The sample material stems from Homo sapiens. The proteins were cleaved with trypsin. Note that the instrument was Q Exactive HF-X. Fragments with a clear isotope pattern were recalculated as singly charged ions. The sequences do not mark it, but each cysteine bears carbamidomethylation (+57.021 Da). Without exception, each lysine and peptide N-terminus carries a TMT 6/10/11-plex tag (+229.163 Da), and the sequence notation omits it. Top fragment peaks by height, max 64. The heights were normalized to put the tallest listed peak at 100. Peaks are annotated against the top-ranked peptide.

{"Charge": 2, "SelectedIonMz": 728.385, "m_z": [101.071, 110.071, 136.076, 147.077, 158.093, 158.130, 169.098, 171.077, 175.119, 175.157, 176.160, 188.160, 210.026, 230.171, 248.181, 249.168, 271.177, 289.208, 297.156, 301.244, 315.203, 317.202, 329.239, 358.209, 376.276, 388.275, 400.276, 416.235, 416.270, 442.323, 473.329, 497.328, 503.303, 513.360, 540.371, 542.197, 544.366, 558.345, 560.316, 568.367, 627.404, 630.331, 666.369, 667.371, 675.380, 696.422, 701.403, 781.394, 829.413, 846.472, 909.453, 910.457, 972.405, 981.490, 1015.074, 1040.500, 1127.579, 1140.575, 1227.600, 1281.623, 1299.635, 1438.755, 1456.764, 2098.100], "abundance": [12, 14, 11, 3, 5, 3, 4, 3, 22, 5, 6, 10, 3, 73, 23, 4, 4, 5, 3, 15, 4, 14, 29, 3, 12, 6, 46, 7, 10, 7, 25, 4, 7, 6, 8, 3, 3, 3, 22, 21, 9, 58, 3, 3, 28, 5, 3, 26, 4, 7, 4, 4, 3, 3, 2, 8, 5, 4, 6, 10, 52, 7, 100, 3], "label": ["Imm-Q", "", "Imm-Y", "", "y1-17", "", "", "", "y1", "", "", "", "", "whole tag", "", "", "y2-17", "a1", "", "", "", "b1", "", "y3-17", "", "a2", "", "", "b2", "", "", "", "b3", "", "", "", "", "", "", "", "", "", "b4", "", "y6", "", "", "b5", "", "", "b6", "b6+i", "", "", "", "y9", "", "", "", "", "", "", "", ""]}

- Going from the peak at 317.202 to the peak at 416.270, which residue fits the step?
  Measured gap 99.068 versus residue mass 99.068: a match to valine (V).

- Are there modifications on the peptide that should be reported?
  Modifications to report: none.

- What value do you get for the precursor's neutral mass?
  Computed: 1454.755 Da. Method: (m/z − 1.00728) × 2.

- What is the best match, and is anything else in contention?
  1. SVSYDQATSLR [near certain]

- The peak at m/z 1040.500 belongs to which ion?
  The peak at m/z 1040.500 belongs to y9, i.e. the last 9 residues (SYDQATSLR), charge 1+.